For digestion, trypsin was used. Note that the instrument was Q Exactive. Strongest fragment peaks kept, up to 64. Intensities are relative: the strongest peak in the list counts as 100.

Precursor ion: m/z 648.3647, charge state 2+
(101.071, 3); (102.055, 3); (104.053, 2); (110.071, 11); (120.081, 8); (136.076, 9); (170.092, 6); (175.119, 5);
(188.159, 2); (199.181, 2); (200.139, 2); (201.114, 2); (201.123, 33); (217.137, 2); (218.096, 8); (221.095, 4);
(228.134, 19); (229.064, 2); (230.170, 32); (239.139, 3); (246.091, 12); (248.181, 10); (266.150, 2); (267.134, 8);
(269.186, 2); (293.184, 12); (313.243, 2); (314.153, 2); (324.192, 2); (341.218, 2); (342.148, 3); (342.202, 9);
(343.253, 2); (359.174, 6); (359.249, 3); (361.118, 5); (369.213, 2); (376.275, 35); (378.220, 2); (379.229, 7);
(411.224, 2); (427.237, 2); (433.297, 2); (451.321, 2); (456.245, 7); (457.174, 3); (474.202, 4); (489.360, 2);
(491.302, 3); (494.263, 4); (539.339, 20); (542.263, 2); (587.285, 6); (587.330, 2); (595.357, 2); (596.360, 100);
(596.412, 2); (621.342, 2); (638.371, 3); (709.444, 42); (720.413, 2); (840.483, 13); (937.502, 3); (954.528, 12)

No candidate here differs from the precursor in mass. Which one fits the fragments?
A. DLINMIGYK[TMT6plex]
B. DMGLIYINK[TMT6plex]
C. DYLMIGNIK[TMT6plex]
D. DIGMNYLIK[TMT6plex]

Answer A: DLINMIGYK[TMT6plex]. The b and y ions that match come to 9 for A, 1 for B, 2 for C and 2 for D.

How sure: 0.99
Fragment ions: 376.28: y1, 539.34: y2, 596.36: y3, 709.44: y4, 840.48: y5, 954.53: y6, 342.20: b3, 456.25: b4, 587.29: b5, 359.25: y1-NH3, 937.50: y6-NH3, 324.19: b3-H2O, 201.12: a2, 200.14: int(IN-CO), 218.10: int(NM-CO), 228.13: int(IN), 246.09: int(NM), 341.22: int(LIN), 359.17: int(INM), 104.05: imm M, 136.08: imm Y, 230.17: tag ion